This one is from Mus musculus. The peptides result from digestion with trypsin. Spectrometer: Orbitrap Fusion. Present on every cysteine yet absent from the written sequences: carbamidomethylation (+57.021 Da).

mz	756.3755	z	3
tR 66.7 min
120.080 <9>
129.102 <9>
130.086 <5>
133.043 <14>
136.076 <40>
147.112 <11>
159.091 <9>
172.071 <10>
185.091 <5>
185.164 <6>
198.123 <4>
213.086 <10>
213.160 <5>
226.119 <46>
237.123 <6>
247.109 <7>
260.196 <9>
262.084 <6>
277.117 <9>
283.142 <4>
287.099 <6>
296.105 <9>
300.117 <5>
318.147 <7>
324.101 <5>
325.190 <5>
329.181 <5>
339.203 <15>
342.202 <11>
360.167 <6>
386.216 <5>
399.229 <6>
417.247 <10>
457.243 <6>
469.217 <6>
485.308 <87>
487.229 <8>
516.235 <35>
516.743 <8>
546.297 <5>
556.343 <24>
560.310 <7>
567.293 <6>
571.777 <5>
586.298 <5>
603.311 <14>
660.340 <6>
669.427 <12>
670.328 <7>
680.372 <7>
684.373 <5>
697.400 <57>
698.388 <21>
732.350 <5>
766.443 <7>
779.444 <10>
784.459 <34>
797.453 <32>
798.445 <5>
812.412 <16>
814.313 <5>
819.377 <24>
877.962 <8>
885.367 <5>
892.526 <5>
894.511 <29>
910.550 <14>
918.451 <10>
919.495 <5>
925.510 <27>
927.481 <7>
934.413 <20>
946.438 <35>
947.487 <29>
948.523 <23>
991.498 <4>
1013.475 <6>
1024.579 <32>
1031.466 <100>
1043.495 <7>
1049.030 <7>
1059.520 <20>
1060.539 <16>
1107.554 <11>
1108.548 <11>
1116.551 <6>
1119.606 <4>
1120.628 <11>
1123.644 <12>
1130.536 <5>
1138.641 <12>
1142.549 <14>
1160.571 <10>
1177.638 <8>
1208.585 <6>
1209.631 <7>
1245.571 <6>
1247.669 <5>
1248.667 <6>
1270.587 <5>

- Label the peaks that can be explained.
  120.080  immonium F
129.102  y1-18
130.086  y1-17
133.043  immonium C(cam)
136.076  immonium Y
147.112  y1
172.071  b2
260.196  y2
287.099  b3
339.203  int(PQI)
485.308  y4
556.343  y5
571.777  b10-18(2+)
669.427  y6
670.328  b6
766.443  y7-18
784.459  y7
946.438  b8
1059.520  b9
1107.554  y9
1108.548  y9 isotope
1142.549  b10-18
1160.571  b10
1208.585  y10

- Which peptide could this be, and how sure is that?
  1. GNDQVRFELTCYS(fo)LAPQIK | 90%

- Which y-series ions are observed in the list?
  y1, y2, y4, y5, y6, y7, y9 and y10.

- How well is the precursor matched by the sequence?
  The calculated value is m/z 756.3757, and the resulting error is -0.2 ppm.